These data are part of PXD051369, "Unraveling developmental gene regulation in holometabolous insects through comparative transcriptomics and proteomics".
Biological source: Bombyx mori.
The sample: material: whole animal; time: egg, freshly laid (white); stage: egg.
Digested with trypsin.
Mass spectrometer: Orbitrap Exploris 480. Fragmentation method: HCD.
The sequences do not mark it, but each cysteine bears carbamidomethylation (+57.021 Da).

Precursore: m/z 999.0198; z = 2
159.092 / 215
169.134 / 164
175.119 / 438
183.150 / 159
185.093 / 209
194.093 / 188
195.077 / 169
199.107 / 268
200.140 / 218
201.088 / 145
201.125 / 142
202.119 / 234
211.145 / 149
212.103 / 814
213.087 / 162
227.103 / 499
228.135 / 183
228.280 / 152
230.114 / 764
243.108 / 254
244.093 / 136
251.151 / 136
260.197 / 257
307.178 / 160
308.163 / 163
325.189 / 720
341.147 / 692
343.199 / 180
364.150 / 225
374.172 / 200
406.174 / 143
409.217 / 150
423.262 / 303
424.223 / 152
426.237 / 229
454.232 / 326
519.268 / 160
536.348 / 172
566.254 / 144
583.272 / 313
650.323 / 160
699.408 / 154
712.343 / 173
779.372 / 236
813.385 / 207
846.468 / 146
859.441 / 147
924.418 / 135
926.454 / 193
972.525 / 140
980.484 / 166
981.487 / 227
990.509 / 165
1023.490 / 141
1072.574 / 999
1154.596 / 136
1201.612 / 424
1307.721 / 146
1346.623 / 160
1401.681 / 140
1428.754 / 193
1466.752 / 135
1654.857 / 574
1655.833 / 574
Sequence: QTLPENIEPEFYLYLK
Reliability: 99%
Error: +2.9 ppm
Intensity explained: 51%
Backbone bonds with an ion: 10 of 15
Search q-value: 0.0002
Stretches of unproven order: Q1-T2, P4-E5, N6-I7, P9-E10, L15-K16
Peak annotations:
159.092 / 215 "?"
169.134 / 164 "?"
175.119 / 438 "?"
183.150 / 159 "?"
185.093 / 209 "?"
194.093 / 188 "?"
195.077 / 169 "?"
199.107 / 268 "?"
200.140 / 218 "?"
201.088 / 145 "?"
201.125 / 142 "?"
202.119 / 234 "a2"
211.145 / 149 "?"
212.103 / 814 "b2-H2O"
213.087 / 162 "b2-NH3"
227.103 / 499 "?"
228.135 / 183 "?"
228.280 / 152 "?"
230.114 / 764 "b2"
243.108 / 254 "?"
244.093 / 136 "?"
251.151 / 136 "?"
260.197 / 257 "y2"
307.178 / 160 "?"
308.163 / 163 "?"
325.189 / 720 "b3-H2O"
341.147 / 692 "internal PEN"
343.199 / 180 "b3"
364.150 / 225 "?"
374.172 / 200 "internal PEF"
406.174 / 143 "?"
409.217 / 150 "?"
423.262 / 303 "y3"
424.223 / 152 "internal FYL"
426.237 / 229 "?"
454.232 / 326 "internal LPEN"
519.268 / 160 "?"
536.348 / 172 "y4"
566.254 / 144 "?"
583.272 / 313 "internal PENIE"
650.323 / 160 "internal PEFYL"
699.408 / 154 "y5"
712.343 / 173 "?"
779.372 / 236 "?"
813.385 / 207 "internal PEFYLY"
846.468 / 146 "y6"
859.441 / 147 "?"
924.418 / 135 "?"
926.454 / 193 "?"
972.525 / 140 "?"
980.484 / 166 "?"
981.487 / 227 "?"
990.509 / 165 "parent-NH3 2+"
1023.490 / 141 "?"
1072.574 / 999 "y8"
1154.596 / 136 "?"
1201.612 / 424 "y9"
1307.721 / 146 "?"
1346.623 / 160 "?"
1401.681 / 140 "?"
1428.754 / 193 "y11"
1466.752 / 135 "?"
1654.857 / 574 "y13"
1655.833 / 574 "?"